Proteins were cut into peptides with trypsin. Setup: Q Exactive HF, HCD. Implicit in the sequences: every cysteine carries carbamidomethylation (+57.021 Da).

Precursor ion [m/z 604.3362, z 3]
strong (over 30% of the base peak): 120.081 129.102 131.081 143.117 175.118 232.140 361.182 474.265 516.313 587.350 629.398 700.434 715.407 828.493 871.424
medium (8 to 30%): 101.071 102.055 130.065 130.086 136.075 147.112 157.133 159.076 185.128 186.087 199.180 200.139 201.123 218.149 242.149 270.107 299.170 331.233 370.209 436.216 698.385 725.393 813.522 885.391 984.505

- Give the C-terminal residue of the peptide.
  The residue is lysine (K).

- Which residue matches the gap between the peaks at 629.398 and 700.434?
  The spacing comes out at 71.036. That corresponds to alanine (A), residue mass 71.037.

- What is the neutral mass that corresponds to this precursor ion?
  The expression (m/z − 1.00728) × 3 evaluates to 1809.987 Da.

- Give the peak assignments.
  - y1 +K, 147.112
- y2 +A, 218.149
- y3 +I, 331.233
- y5 +GQ, 516.313
- y6 +I, 629.398
- y7 +A, 700.434
- y8 +L, 813.522
- b2 +SA, 159.076
- b10, 885.391
- y1-H2O, 129.102
- y1-NH3, 130.086
- y2-H2O, 200.139
- y2-NH3, 201.123
- a2, 131.081
- int. AGG, 186.087
- int. AIG, 242.149
- int. PDG, 270.107
- int. IGQ, 299.170
- int. AIGQ, 370.209
- imm(Q), 101.071
- imm(E), 102.055

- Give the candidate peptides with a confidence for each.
  SAGGEITPDGLLAIGQIAK
Est. probability: 0.99